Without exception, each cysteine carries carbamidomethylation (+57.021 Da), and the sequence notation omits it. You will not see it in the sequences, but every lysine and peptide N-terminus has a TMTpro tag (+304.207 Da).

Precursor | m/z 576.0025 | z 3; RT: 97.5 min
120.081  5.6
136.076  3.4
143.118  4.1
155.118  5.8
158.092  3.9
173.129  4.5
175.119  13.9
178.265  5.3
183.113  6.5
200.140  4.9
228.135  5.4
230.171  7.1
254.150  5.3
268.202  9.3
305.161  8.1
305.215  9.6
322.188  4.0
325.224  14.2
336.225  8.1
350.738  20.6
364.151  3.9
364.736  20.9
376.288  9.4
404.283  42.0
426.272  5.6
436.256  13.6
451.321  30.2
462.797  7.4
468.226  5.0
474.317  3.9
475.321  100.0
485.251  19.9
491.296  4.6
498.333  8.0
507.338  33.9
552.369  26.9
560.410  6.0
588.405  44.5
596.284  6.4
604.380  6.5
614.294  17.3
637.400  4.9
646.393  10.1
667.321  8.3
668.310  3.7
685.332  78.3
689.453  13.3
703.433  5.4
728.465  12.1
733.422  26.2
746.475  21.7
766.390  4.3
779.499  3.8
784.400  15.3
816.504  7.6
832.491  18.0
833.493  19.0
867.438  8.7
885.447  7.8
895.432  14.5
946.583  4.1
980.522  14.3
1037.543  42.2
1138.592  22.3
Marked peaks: 120.081 imm. F; 136.076 imm. Y; 155.118 internal T(-h2o)V-CO; 158.092 y1-NH3; 175.119 y1; 183.113 internal T(-h2o)V; 254.150 internal GLT(-h2o); 305.161 y2-NH3; 305.215 cleaved tag; 322.188 y2; 364.151 internal AEY; 376.288 a1; 404.283 b1; 468.226 y3-NH3; 475.321 b2; 485.251 y3; 560.410 a3; 588.405 b3; 596.284 y4-H2O; 614.294 y4; 667.321 y5-H2O; 668.310 y5-NH3; 685.332 y5; 689.453 b4; 728.465 b5-H2O; 746.475 b5; 766.390 y6-H2O; 784.400 y6; 867.438 y7; 980.522 y8; 1037.543 y9; 1138.592 y10
Putative peptide: VALTGLT(-h2o)VAEYFR (80%)
Precursor neutral mass: 1724.986 Da

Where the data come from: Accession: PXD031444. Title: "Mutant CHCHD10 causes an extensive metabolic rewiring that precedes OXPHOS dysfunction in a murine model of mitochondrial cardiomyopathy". Source organism: Mus musculus. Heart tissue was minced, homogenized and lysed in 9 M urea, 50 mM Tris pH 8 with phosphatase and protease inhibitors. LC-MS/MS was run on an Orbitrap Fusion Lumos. Sample conditions: material: heart. enzyme=trypsin. Acquisition details: instrument Orbitrap Fusion Lumos, fragmentation HCD.